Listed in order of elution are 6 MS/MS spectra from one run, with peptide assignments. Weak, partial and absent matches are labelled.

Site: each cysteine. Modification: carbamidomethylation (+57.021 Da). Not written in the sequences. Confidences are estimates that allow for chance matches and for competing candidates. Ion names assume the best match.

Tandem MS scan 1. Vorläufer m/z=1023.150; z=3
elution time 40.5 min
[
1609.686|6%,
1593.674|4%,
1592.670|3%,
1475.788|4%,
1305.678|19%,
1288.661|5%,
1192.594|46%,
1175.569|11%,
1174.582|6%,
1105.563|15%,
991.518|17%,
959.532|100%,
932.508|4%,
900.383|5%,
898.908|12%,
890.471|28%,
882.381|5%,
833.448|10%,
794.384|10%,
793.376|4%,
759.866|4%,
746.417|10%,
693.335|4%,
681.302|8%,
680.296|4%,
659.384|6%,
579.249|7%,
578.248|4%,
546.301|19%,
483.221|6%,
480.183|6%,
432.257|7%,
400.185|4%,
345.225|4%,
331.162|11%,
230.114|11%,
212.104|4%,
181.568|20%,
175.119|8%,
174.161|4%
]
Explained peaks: 175.12: y1 | 345.23: y2 | 432.26: y3 | 546.30: y4 | 659.38: y5 | 746.42: y6 | 833.45: y7 | 890.47: y8 | 991.52: y9 | 1105.56: y10 | 1192.59: y11 | 1305.68: y12 | 1475.79: y13 | 212.10: b2 | 400.19: b4 | 1592.67: b15 | 1174.58: y11-H2O | 1175.57: y11-NH3 | 1288.66: y12-NH3 | 483.22: b5-H2O | 1593.67: b15 13C
Match: NPSTTSFQGQNSNDNK[+42.0106]LSNTGSSINSK[+42.0106]R, fairly confident, 90%
Modified residues: acetylation on K16 and acetylation on K27 | Bond coverage: 15 of 27 | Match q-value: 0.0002

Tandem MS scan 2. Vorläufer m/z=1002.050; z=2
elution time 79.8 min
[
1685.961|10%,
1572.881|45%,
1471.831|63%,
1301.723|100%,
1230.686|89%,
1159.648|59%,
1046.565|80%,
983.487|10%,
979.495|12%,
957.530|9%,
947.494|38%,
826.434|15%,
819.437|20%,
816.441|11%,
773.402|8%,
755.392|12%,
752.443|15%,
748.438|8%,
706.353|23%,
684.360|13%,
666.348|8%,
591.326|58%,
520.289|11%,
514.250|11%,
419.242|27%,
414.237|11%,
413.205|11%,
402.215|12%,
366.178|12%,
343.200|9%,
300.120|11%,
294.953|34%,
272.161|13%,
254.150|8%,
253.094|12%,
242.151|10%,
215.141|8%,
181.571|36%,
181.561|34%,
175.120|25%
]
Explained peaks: 175.12: y1 | 419.24: y3 | 520.29: y4 | 591.33: y5 | 706.35: y6 | 819.44: y7 | 947.49: y8 | 1046.57: y9 | 1159.65: y10 | 1230.69: y11 | 1301.72: y12 | 957.53: b9 | 402.22: y3-NH3 | 300.12: b3-NH3 | 413.21: b4-NH3 | 514.25: b5-NH3 | 215.14: int. TL | 242.15: int. QI
Match: TNTLTK[+43.0058]AAIVQIDATPFR, fairly confident, 90%
Modified residues: carbamylation on K6 | Bond coverage: 11 of 17 | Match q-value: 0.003

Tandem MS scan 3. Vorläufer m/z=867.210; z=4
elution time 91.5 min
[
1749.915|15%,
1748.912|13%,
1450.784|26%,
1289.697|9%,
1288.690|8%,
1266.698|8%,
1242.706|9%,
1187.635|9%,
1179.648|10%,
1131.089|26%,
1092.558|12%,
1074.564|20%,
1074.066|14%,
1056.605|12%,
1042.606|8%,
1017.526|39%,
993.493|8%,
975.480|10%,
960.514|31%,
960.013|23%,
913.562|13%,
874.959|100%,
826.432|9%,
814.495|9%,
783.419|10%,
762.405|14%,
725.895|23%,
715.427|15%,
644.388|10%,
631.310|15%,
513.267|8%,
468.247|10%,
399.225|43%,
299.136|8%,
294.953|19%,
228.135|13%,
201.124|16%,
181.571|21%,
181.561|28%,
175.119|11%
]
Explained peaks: 175.12: y1 | 644.39: y4 | 715.43: y5 | 814.50: y6 | 913.56: y7 | 1042.61: y8 | 1266.70: y10 | 1450.78: y12 | 725.90: y12++ | 826.43: y14++ | 1748.91: y15 | 874.96: y15++ | 960.01: y16++ | 1017.53: y17++ | 1074.07: y18++ | 1131.09: y19++ | 1187.64: y20++ | 399.23: b3 | 762.41: b6 | 993.49: b9 | 1092.56: b10 | 468.25: b4-H2O | 631.31: b5-H2O | 975.48: b9-H2O | 201.12: a2 | 228.14: int. IN | 299.14: int. PSN | 513.27: int. NLDK[+42.0106] | 960.51: y16++ 13C | 1074.56: y18++ 13C | 1749.92: y15 13C
Match: DLK[+42.0106]SYISSGVINLDK[+42.0106]PSNPSSHEVVAWIK[+42.0106]R, fairly confident, 85%; or something else, doubtful, 15%
Modified residues: acetylation on K3, acetylation on K15 and acetylation on K29 | Bond coverage: 18 of 29 | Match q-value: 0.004

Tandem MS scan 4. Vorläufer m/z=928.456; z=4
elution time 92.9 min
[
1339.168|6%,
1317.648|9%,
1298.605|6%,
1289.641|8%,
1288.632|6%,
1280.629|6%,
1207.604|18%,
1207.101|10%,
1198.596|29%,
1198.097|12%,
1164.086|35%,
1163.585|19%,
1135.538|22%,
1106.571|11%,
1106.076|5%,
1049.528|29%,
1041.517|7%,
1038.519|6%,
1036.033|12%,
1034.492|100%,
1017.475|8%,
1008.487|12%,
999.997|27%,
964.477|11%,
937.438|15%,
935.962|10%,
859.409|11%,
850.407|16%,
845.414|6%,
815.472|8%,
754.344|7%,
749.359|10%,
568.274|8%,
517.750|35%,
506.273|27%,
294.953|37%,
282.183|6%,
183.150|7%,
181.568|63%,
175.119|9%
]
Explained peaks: 175.12: y1 | 506.27: y4 | 749.36: y6 | 850.41: y7 | 937.44: y8 | 1034.49: y9 | 517.75: y9++ | 1135.54: y10 | 568.27: y10++ | 1298.61: y11 | 754.34: b13++ | 859.41: b15++ | 964.48: b17++ | 1000.00: b18++ | 1049.53: b19++ | 1106.08: b20++ | 1163.59: b21++ | 1207.10: b22++ | 1288.63: b23++ | 1339.17: b24++ | 1017.48: y9-NH3 | 1198.10: b22-H2O++ | 1198.60: b22-NH3++ | 282.18: int. PIA | 1106.57: b20++ 13C | 1164.09: b21++ 13C | 1207.60: b22++ 13C
Match: NGS[+79.9663]TLEQKVNLENPIPIAVLDSYTPSTNEPYAR, tentative, 50%; or NGST[+79.9663]LEQKVNLENPIPIAVLDSYTPSTNEPYAR, doubtful, 35%; or something else, doubtful, 15%
Positional isomers that this scan does not fully resolve.

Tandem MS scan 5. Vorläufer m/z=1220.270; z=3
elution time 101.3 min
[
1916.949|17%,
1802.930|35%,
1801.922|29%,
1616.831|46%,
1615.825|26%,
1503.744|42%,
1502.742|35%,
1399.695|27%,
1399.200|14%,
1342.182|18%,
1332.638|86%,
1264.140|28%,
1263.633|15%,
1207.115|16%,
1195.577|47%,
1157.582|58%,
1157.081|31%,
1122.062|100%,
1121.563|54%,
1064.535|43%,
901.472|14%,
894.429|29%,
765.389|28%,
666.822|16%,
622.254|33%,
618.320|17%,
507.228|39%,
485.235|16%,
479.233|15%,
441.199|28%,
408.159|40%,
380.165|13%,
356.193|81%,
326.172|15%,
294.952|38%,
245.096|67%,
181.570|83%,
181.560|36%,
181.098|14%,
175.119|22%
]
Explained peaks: 175.12: y1 | 618.32: y5 | 765.39: y6 | 894.43: y7 | 1064.54: y8 | 1195.58: y9 | 1332.64: y10 | 666.82: y10++ | 1502.74: y11 | 1615.83: y12 | 1801.92: y14 | 901.47: y14++ | 1916.95: y15 | 1121.56: y18++ | 1157.08: y19++ | 1263.63: y21++ | 1399.20: y24++ | 356.19: b3 | 245.10: int. PM[+15.9949] | 326.17: int. PEV | 408.16: int. PM[+15.9949]Y | 441.20: int. PEVD | 507.23: int. PM[+15.9949]YV | 622.25: int. PM[+15.9949]YVD | 1122.06: y18++ 13C | 1157.58: y19++ 13C | 1264.14: y21++ 13C | 1399.70: y24++ 13C | 1503.74: y11 13C | 1616.83: y12 13C | 1802.93: y14 13C
Match: ANK[+42.0106]PM[+15.9949]YVDGVNVAPEVDSVLK[+42.0106]HMK[+42.0106]EFSEQVR, fairly confident, 90%
Modified residues: acetylation on K3, oxidation on M5, acetylation on K21 and acetylation on K24 | Bond coverage: 16 of 30 | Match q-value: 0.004

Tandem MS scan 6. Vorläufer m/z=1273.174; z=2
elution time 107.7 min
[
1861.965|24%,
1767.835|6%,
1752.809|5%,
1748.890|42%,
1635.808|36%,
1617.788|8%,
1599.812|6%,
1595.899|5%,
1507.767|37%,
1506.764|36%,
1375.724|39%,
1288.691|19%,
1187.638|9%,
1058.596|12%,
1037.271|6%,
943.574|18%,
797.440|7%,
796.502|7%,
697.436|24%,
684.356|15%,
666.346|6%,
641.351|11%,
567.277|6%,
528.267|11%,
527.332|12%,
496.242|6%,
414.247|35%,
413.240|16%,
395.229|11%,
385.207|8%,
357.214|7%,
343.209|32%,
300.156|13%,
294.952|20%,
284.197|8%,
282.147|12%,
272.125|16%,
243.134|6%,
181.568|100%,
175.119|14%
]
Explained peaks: 175.12: y1 | 343.21: y3 | 414.25: y4 | 527.33: y5 | 697.44: y6 | 796.50: y7 | 943.57: y8 | 1058.60: y9 | 1187.64: y10 | 1288.69: y11 | 1375.72: y12 | 1506.76: y13 | 1635.81: y14 | 1748.89: y15 | 1861.97: y16 | 272.13: b3 | 385.21: b4 | 684.36: b6 | 797.44: b7 | 1617.79: y14-H2O | 496.24: b5-H2O | 666.35: b6-H2O | 357.21: a4 | 243.13: int. LE | 282.15: int. EK[+42.0106]-H2O | 284.20: int. K[+42.0106]L | 300.16: int. EK[+42.0106] | 395.23: int. LEK[+42.0106]-H2O | 413.24: int. LEK[+42.0106] | 528.27: int. DLEK[+42.0106] | 1507.77: y13 13C
Match: GVDLEK[+42.0106]LLEMSTEDFVK[+42.0106]LAPAR, fairly confident, 90%
Modified residues: acetylation on K6 and acetylation on K17 | Bond coverage: 17 of 21 | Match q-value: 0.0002

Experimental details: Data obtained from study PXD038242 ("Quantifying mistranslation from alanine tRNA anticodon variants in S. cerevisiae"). The sample material stems from Saccharomyces cerevisiae. Experimental condition: material: cells; medium: medium lacking leucine and uracil. Digest: trypsin. These are HCD spectra acquired on Orbitrap Eclipse.